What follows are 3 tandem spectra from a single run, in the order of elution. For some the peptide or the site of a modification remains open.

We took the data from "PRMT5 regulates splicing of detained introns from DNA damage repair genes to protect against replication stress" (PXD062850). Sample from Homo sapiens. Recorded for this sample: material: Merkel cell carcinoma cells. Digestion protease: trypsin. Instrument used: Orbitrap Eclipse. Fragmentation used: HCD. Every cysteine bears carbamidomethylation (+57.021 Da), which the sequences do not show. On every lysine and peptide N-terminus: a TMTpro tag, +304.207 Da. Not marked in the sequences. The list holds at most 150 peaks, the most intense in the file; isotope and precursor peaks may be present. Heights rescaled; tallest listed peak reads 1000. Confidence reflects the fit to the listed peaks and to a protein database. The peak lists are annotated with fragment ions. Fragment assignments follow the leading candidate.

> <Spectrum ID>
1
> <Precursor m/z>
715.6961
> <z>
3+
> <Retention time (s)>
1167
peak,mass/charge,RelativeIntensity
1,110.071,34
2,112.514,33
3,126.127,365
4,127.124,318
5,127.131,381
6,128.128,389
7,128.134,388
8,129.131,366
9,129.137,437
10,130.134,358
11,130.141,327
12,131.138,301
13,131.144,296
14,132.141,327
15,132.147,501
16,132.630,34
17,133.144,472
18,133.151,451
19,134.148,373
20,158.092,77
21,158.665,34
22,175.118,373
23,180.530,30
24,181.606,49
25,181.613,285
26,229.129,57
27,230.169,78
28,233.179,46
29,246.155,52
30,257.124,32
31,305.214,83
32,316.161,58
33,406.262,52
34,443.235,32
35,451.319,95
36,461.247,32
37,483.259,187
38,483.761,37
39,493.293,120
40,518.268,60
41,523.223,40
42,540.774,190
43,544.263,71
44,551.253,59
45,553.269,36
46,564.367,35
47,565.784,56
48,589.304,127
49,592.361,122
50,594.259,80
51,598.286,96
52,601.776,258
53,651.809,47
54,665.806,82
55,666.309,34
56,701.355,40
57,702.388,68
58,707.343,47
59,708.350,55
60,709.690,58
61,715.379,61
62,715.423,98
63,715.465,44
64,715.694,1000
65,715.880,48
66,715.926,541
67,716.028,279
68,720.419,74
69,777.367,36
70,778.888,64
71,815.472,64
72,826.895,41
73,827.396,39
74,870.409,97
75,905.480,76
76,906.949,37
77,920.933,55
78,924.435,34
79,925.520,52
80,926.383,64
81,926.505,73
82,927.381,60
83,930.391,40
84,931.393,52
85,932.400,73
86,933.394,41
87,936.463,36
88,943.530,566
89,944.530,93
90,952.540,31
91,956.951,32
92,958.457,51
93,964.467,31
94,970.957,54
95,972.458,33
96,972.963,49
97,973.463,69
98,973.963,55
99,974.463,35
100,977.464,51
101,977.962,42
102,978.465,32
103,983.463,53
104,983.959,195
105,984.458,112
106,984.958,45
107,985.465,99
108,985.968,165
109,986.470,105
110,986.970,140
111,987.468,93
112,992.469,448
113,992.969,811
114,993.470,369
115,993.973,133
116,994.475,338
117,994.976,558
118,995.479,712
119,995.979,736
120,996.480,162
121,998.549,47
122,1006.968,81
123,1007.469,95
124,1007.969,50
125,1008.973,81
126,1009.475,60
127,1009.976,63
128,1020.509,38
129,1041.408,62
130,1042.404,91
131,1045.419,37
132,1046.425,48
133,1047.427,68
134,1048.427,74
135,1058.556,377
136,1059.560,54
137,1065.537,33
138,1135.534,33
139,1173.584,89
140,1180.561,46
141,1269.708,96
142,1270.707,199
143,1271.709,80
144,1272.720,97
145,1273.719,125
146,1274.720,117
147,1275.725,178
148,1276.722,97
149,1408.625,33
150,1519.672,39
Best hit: not identified

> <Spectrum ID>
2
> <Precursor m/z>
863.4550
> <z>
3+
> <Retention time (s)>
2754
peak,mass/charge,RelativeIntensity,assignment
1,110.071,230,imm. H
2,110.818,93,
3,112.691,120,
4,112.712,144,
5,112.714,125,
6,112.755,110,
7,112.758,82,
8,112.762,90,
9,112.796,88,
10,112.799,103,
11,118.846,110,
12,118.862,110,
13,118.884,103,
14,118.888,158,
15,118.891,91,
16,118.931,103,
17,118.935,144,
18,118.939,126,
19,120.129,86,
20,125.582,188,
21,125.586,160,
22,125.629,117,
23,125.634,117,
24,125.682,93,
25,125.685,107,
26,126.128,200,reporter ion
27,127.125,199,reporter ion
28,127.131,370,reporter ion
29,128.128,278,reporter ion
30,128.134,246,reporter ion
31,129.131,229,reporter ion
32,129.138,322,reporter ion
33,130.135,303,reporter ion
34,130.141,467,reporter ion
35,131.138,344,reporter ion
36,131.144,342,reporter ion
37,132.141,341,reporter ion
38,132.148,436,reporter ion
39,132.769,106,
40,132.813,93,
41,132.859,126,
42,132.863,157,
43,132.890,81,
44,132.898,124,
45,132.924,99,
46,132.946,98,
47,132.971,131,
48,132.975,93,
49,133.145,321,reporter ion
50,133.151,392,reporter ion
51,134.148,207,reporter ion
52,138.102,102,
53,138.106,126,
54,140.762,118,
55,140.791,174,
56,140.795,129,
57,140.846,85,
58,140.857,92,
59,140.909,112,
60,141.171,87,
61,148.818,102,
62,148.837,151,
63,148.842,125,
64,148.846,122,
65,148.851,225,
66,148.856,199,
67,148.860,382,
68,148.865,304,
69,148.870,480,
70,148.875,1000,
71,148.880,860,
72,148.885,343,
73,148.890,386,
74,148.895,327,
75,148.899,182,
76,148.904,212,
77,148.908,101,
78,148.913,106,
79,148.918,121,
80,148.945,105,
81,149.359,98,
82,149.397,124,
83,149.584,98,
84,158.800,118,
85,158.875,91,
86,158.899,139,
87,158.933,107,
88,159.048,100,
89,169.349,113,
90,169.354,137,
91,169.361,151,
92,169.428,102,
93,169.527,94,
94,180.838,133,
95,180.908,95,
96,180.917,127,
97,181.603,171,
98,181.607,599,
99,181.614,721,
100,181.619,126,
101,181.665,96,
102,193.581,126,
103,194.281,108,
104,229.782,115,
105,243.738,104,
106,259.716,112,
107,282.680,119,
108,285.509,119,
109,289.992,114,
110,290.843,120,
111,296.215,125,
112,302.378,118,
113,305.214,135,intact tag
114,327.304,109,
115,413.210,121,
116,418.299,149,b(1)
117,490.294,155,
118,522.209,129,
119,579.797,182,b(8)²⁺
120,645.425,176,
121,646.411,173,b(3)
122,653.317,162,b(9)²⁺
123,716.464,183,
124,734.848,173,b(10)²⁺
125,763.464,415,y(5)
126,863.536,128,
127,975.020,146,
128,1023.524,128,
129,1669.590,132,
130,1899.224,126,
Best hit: LLDHTGGCM(ox)YISGVPGTGK isolated at M+1 - 0.40

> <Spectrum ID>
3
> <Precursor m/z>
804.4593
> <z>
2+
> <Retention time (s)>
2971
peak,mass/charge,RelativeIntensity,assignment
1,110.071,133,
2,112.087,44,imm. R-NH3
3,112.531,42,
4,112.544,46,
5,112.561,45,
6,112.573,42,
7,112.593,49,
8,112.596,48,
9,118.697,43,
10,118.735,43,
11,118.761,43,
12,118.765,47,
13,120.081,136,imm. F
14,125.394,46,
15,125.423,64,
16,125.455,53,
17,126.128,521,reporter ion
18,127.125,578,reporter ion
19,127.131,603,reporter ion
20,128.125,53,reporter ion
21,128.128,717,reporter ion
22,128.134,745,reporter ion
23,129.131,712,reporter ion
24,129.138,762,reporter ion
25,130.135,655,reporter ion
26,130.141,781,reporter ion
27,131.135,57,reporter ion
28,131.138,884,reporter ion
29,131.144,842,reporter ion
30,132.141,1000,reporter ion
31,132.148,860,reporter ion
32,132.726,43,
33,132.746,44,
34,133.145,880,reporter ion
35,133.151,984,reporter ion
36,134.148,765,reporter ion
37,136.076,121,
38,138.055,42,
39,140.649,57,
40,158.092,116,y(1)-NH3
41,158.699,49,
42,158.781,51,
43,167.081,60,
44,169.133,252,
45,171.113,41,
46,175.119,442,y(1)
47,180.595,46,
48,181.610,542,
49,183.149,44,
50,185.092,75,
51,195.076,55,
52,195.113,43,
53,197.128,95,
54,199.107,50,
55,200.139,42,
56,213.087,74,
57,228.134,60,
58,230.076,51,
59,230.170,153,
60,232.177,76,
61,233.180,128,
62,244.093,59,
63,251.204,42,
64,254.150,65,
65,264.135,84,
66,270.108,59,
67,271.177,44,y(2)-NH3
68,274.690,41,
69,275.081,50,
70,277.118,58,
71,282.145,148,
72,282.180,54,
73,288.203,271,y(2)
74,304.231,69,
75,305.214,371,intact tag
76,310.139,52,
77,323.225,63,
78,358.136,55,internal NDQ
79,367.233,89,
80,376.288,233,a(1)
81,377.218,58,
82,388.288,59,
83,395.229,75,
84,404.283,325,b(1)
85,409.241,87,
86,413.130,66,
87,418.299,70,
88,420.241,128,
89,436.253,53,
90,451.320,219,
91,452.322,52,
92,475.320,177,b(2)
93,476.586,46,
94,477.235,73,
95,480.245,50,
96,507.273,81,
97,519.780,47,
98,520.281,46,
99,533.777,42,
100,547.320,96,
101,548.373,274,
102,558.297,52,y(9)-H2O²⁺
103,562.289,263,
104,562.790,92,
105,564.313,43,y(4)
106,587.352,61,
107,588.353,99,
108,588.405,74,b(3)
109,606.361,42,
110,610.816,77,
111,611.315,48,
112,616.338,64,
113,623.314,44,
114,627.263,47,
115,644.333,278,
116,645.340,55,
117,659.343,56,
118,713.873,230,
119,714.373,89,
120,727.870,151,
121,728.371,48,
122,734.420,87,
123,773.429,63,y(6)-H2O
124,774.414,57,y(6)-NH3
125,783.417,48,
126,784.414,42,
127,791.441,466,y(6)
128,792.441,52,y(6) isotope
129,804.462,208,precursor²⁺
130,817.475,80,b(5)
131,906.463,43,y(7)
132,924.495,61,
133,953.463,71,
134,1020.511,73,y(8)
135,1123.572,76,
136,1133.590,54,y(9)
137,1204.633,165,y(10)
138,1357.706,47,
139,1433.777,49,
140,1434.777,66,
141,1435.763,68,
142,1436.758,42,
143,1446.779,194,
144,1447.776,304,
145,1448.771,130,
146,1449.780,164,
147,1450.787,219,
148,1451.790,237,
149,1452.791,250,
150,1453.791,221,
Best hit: VALNDQVFEIR - 0.99
Chemical formula: C66[13C]7H119N17[15N]2O21; Cleavages seen: 8 of 10; Taxon: Homo sapiens